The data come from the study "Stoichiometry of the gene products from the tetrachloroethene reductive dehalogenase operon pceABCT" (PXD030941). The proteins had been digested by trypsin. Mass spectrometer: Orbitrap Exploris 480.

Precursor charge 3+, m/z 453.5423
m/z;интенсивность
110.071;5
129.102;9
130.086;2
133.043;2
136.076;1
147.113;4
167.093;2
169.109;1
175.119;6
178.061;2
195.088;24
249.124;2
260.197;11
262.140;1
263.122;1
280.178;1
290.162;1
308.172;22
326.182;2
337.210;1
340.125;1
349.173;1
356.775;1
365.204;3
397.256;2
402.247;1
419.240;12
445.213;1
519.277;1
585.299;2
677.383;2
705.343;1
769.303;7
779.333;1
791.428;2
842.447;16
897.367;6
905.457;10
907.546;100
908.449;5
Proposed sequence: RAHC[Carbamidomethyl]EDAGLSDK
P(correct): 0.90
PTMs: carbamidomethylation on C4; Precursor error: +0.4 ppm; Share of listed intensity explained: 17%; Peptide ends: one end was not made by the enzyme; Order taken from the database: R1-H3
Labelled peaks:
| m/z | ion |
|---|---|
| 147.11 | y1 |
| 262.14 | y2 |
| 349.17 | y3 |
| 519.28 | y5 |
| 705.34 | y7 |
| 365.20 | b3 |
| 263.12 | b4++ |
| 769.30 | b6 |
| 897.37 | b8 |
| 129.10 | y1-H2O |
| 130.09 | y1-NH3 |
| 337.21 | a3 |
| 110.07 | Imm-H |
| 133.04 | Imm-C(cam) |